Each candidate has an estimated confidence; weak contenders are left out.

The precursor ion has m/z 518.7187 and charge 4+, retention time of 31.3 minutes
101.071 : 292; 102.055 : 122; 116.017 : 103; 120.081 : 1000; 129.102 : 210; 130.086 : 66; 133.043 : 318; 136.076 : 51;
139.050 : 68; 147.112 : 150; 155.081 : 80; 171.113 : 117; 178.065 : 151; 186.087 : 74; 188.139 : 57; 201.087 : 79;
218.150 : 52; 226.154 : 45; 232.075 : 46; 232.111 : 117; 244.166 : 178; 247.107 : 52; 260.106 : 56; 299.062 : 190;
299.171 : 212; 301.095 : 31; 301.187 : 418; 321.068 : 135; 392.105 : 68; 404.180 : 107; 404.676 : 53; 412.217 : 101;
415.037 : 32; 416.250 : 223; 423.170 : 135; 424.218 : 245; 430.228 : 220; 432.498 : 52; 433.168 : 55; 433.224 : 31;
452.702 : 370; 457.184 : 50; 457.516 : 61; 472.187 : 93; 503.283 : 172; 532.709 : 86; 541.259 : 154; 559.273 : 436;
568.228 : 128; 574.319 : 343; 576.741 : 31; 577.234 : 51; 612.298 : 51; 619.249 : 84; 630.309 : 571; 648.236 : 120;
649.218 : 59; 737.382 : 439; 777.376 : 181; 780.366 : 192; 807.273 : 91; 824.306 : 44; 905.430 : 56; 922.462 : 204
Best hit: C[Carbamidomethyl]C[Carbamidomethyl]K[Carbamidomethyl]ADDKEAC[Carbamidomethyl]FAEEGPK
How sure: toss-up
Identified fragments:
120.081: Imm-F
630.309: y_6
559.273: y_5
301.187: y_3
133.043: a_1
430.228: y_4
129.102: y_1-H2O
777.376: y_7
244.166: y_2
541.259: y_5-H2O
147.112: y_1
321.068: b_2
568.228: b_9(2+)
102.055: Imm-E
412.217: y_4-H2O
807.273: b_6
532.709: b_8(2+)
155.081: int GP
201.087: int EA
130.086: y_1-NH3
432.498: b_10(3+)
612.298: y_6-H2O
232.075: int AC[Carbamidomethyl]
226.154: y_2-H2O

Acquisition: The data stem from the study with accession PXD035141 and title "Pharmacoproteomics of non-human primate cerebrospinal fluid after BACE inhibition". Sample from Macaca mulatta. Sample conditions: material: cerebrospinal fluid. Proteolysis was carried out with trypsin. Acquisition details: instrument Q Exactive, fragmentation HCD.